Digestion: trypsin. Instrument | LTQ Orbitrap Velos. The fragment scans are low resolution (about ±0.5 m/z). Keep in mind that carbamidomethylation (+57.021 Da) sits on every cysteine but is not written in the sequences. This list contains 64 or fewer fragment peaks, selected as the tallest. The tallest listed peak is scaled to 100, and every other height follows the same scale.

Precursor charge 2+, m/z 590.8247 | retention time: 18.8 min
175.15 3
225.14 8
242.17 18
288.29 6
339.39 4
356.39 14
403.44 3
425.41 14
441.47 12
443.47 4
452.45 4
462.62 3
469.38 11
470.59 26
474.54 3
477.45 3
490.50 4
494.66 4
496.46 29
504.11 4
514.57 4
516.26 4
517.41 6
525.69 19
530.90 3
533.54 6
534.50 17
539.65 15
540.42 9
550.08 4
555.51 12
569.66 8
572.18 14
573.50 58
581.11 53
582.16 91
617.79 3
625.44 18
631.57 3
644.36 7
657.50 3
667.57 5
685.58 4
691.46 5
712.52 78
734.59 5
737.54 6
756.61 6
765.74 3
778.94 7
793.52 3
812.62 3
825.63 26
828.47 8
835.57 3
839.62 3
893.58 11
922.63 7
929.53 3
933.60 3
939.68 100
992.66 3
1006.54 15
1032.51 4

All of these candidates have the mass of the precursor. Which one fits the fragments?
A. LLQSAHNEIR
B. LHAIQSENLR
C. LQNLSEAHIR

LQNLSEAHIR, labeled C. Counting the matched b and y ions gives 8 for A, 8 for B and 18 for C.

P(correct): 0.99
Interpreted peaks:
- y1, 175.15
- b2, 242.17
- y2, 288.29
- b3-17, 339.39
- b3, 356.39
- y3, 425.41
- a4, 441.47
- b4-17, 452.45
- b4, 469.38
- y8^2, 470.59
- y4, 496.46
- y9^2, 534.50
- precursor-18^2, 582.16
- y5, 625.44
- a6, 657.50
- b6-18, 667.57
- b6, 685.58
- y6, 712.52
- b7, 756.61
- y7, 825.63
- b8, 893.58
- y8-17, 922.63
- y8, 939.68
- b9, 1006.54